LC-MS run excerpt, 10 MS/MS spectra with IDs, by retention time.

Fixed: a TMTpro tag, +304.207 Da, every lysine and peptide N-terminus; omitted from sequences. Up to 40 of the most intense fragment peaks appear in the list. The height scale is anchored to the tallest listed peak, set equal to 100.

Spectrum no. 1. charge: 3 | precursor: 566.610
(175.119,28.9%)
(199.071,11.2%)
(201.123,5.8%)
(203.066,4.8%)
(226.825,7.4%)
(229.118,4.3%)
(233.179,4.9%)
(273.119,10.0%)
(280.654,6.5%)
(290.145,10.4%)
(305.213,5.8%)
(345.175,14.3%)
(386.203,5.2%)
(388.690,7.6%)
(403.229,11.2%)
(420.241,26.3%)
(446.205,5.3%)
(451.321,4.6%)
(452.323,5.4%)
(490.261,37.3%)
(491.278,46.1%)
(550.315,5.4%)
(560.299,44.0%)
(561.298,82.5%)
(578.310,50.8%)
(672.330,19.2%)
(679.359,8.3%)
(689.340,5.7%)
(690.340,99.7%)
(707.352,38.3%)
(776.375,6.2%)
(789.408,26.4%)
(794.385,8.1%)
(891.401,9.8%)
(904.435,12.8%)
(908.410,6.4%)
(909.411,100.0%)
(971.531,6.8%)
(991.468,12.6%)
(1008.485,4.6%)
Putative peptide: DASESDVEASLDR 0.99
Calculated monoisotopic mass: 1696.8076 Da
Share of listed intensity explained: 90%
Peak assignments: y1 = 175.119; int. SL = 201.123; int. SD = 203.066; int. VE = 229.118; y2-NH3 = 273.119; y2 = 290.145; tag ion = 305.213; y3-NH3 = 386.203; y3 = 403.229; b1 = 420.241; y4 = 490.261; b2 = 491.278; a3 = 550.315; b3-H2O = 560.299; y5 = 561.298; b3 = 578.310; y6-H2O = 672.330; a4 = 679.359; b4-H2O = 689.340; y6 = 690.340; b4 = 707.352; b5-H2O = 776.375; y7 = 789.408; b5 = 794.385; b6-H2O = 891.401; y8 = 904.435; b6 = 909.411; y9 = 991.468; b7 = 1008.485

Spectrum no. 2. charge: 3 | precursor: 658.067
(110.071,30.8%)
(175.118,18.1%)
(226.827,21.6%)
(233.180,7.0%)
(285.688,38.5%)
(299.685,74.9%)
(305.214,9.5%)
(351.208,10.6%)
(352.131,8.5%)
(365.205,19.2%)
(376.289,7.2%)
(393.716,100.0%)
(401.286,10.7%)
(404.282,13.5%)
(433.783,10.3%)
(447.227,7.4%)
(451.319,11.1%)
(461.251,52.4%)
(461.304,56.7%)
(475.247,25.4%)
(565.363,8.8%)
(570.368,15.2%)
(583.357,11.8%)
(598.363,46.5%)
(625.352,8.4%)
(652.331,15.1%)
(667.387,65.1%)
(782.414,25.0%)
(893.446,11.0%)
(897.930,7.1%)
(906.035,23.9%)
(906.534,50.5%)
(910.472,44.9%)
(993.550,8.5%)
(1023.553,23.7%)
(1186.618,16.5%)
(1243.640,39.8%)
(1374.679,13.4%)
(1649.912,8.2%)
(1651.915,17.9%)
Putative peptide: KEIGELENK 0.90
Calculated monoisotopic mass: 1971.1822 Da
Share of listed intensity explained: 6%
Peak assignments: tag ion = 305.214; b2^2 = 433.783; y1 = 451.319; y2 = 565.363; b5^2 = 583.357; y6 = 993.550
Probable co-eluting peptide: VGHMGYIQDHELIR, charge 3, m/z 658.02; its peaks: y1 = 175.118; y3 = 401.286; b2 = 461.304; b3 = 598.363; y5 = 667.387; y6 = 782.414; y7 = 910.472; y8 = 1023.553; y9 = 1186.618; y10 = 1243.640; y11 = 1374.679

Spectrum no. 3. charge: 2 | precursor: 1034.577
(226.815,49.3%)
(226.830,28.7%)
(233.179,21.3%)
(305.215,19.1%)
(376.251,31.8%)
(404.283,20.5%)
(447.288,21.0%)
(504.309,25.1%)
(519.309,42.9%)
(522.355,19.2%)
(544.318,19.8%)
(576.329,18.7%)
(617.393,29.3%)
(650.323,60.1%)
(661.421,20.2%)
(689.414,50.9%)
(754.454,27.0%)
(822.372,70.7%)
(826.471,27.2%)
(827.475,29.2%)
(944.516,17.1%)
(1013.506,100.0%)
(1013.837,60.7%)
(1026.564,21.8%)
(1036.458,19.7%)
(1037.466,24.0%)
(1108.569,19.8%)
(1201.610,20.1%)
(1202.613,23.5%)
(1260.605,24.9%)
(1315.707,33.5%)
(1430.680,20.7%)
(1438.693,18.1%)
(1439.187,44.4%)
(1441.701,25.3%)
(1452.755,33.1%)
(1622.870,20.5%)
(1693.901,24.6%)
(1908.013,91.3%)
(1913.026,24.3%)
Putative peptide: AAGLHLQESIAEQGALR 0.90
Calculated monoisotopic mass: 2067.1397 Da
Share of listed intensity explained: 18%
Peak assignments: tag ion = 305.215; b1 = 376.251; b2 = 447.288; b3 = 504.309; y5 = 544.318; b4 = 617.393; b5 = 754.454; y9 = 944.516; y11 = 1201.610; y11+i = 1202.613

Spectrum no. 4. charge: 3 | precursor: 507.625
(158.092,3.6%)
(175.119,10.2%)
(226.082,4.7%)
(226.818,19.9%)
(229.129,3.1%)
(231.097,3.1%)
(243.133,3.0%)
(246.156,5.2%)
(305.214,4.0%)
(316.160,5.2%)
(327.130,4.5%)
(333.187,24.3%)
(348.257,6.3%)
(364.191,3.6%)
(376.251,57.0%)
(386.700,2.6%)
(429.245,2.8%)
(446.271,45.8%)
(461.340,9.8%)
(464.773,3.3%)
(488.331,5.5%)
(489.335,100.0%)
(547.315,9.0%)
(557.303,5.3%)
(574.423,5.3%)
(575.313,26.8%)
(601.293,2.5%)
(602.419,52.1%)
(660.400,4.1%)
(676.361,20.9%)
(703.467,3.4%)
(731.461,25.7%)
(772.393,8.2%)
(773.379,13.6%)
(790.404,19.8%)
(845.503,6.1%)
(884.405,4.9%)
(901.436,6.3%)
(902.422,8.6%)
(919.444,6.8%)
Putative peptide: ALLENTELSAR 0.99
Calculated monoisotopic mass: 1519.8531 Da
Share of listed intensity explained: 89%
Peak assignments: y1-NH3 = 158.092; y1 = 175.119; y2-NH3 = 229.129; int. TE = 231.097; int. LE = 243.133; y2 = 246.156; tag ion = 305.214; y3-NH3 = 316.160; y3 = 333.187; a1 = 348.257; b1 = 376.251; y7-H2O^2 = 386.700; y4-NH3 = 429.245; y4 = 446.271; a2 = 461.340; b2 = 489.335; y5-H2O = 557.303; a3 = 574.423; y5 = 575.313; b3 = 602.419; y6 = 676.361; a4 = 703.467; b4 = 731.461; y7-H2O = 772.393; y7-NH3 = 773.379; y7 = 790.404; b5 = 845.503; y8-H2O = 901.436; y8-NH3 = 902.422; y8 = 919.444

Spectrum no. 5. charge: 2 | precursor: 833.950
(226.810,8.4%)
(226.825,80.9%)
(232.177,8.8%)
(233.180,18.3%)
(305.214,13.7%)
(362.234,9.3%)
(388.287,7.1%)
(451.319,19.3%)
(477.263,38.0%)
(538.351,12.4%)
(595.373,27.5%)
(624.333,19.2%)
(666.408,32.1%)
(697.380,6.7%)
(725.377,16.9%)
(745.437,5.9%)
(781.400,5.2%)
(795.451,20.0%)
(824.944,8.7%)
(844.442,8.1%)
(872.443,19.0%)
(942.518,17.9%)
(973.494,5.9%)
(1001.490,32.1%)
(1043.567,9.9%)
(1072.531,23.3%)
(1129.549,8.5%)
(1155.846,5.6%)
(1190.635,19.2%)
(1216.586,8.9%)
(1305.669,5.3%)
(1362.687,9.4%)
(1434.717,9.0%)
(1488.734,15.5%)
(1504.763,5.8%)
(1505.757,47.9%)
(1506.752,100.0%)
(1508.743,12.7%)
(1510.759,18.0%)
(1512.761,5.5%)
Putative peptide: GDFTFEAGSK 0.99
Calculated monoisotopic mass: 1665.8859 Da
Share of listed intensity explained: 50%
Peak assignments: tag ion = 305.214; b1 = 362.234; y1 = 451.319; b2 = 477.263; y2 = 538.351; y3 = 595.373; b3 = 624.333; y4 = 666.408; a4 = 697.380; b4 = 725.377; y5 = 795.451; p-H2O^2 = 824.944; b5 = 872.443; y6 = 942.518; a6 = 973.494; b6 = 1001.490; y7 = 1043.567; b7 = 1072.531; b8 = 1129.549; y8 = 1190.635; b9 = 1216.586; y9 = 1305.669

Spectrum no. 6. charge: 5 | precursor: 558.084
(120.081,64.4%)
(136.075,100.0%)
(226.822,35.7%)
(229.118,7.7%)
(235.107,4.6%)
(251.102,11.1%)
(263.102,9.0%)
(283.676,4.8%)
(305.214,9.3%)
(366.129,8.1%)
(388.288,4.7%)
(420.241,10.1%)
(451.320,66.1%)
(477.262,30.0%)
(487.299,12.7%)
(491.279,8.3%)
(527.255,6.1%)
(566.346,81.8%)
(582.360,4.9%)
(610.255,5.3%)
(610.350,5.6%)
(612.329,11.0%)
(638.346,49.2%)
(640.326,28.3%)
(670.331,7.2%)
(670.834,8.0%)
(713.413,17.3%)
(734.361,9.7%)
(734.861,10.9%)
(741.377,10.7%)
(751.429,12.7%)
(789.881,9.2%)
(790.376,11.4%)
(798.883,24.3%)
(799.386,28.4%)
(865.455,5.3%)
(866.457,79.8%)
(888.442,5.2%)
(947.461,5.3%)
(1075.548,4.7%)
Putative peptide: DGYTFVSHQQEVGTGYFDK 0.99
Calculated monoisotopic mass: 2785.3845 Da
Share of listed intensity explained: 69%
Peak assignments: imm F = 120.081; imm Y = 136.075; int. EV = 229.118; int. FD-CO = 235.107; int. FD = 263.102; y2^2 = 283.676; tag ion = 305.214; b1 = 420.241; y1 = 451.320; b2 = 477.262; y2 = 566.346; a3 = 612.329; b3 = 640.326; b9^2 = 670.331; b9^2+i = 670.834; y3 = 713.413; b10^2 = 734.361; b10^2+i = 734.861; b4 = 741.377; b11-H2O^2 = 789.881; b11-NH3^2 = 790.376; b11^2 = 798.883; b11^2+i = 799.386; b5 = 888.442

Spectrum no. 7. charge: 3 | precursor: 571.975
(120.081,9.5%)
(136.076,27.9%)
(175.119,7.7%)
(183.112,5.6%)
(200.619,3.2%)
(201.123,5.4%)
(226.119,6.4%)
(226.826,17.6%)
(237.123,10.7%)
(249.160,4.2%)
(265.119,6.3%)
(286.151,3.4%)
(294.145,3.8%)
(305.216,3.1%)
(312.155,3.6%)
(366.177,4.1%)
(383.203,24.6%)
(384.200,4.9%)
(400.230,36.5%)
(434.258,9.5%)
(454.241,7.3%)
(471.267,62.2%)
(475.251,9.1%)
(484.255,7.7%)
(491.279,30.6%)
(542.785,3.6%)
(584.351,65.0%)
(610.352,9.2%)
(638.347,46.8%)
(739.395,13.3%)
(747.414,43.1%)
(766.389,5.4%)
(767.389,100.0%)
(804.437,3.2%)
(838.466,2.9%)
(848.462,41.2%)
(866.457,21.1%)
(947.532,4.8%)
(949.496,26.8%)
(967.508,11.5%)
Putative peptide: EGFEVTYLAPQR 0.99
Calculated monoisotopic mass: 1712.9058 Da
Share of listed intensity explained: 91%
Peak assignments: imm F = 120.081; imm Y = 136.076; y1 = 175.119; int. VT-H2O = 183.112; y3^2 = 200.619; int. VT = 201.123; int. PQ = 226.119; int. TY-CO = 237.123; int. TY = 265.119; y2-NH3 = 286.151; tag ion = 305.216; y3-NH3 = 383.203; y3 = 400.230; b1 = 434.258; y4-NH3 = 454.241; y4 = 471.267; b2 = 491.279; y5 = 584.351; a3 = 610.352; b3 = 638.347; a4 = 739.395; y6 = 747.414; b4 = 767.389; a5 = 838.466; y7 = 848.462; b5 = 866.457; y8 = 947.532; b6-H2O = 949.496; b6 = 967.508

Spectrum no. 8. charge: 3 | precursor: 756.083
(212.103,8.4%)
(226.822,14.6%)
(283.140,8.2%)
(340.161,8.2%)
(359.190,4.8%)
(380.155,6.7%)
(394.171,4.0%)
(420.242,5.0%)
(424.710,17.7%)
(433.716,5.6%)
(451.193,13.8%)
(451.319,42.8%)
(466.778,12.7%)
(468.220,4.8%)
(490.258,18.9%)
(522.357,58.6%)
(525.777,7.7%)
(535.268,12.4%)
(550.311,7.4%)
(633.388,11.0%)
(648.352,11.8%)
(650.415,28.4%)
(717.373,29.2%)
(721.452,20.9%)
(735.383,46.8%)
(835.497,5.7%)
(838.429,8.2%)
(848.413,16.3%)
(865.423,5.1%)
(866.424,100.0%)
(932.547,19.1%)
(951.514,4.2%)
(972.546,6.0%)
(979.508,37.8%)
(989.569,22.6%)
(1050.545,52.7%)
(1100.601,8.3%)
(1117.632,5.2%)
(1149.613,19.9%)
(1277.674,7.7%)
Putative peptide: DDLSMIAVQGPNAQAK 0.99
Calculated monoisotopic mass: 2265.2284 Da
Share of listed intensity explained: 85%
Peak assignments: int. PN = 212.103; int. QGP = 283.140; int. GPNA = 340.161; b1 = 420.242; y1 = 451.319; y6^2 = 466.778; y2 = 522.357; b2 = 535.268; y3-NH3 = 633.388; b3 = 648.352; y3 = 650.415; b4-H2O = 717.373; y4 = 721.452; b4 = 735.383; y5 = 835.497; a5 = 838.429; b5-H2O = 848.413; b5 = 866.424; y6 = 932.547; a6 = 951.514; y7-NH3 = 972.546; b6 = 979.508; y7 = 989.569; b7 = 1050.545; y8-NH3 = 1100.601; y8 = 1117.632; b8 = 1149.613; b9 = 1277.674

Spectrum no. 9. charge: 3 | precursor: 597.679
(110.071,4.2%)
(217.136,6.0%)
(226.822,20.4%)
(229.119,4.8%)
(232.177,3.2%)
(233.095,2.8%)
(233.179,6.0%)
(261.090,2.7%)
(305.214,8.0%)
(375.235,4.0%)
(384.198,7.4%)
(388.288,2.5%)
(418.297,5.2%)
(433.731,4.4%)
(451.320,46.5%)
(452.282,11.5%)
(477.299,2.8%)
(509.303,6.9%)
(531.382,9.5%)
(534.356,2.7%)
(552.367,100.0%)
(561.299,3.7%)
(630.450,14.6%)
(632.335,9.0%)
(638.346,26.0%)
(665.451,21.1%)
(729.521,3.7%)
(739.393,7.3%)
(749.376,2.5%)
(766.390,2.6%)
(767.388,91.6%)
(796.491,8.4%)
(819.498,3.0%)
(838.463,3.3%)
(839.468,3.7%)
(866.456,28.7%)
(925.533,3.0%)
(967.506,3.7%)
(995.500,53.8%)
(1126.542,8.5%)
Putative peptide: IIVVSDEVAADTVR 0.90
Calculated monoisotopic mass: 1790.0110 Da
Share of listed intensity explained: 10%
Peak assignments: tag ion = 305.214; y3 = 375.235; b1 = 418.297; b2 = 531.382; y5 = 561.299; b3 = 630.450; y6 = 632.335; b4 = 729.521
Probable co-eluting peptide: FGEEVEMITK, charge 3, m/z 597.67; its peaks: y1 = 451.320; b2 = 509.303; y2 = 552.367; b3 = 638.346; y3 = 665.451; b4 = 767.388; y4 = 796.491; b5 = 866.456; y5 = 925.533; b6 = 995.500; b7 = 1126.542

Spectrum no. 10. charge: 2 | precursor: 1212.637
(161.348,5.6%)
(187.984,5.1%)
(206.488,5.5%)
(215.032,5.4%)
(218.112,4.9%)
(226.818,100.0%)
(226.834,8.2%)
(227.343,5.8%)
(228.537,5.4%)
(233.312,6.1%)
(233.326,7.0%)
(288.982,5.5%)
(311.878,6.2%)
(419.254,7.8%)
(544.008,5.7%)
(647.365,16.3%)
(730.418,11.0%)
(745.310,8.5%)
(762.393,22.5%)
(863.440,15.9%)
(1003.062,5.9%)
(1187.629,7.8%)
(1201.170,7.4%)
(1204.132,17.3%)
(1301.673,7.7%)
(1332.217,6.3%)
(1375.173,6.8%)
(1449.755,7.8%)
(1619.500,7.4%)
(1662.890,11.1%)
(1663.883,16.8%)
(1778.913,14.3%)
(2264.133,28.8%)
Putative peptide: NLDDTIFNTNIEATQAIAR 0.90
Calculated monoisotopic mass: 2423.2617 Da
Share of listed intensity explained: 33%
Peak assignments: b1 = 419.254; b3 = 647.365; y7 = 730.418; b4 = 762.393; b5 = 863.440; y11 = 1187.629; p-NH3^2 = 1204.132; y12 = 1301.673; y15 = 1662.890; y15+i = 1663.883

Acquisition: The protease here was trypsin. The peptides were measured on Orbitrap Fusion Lumos.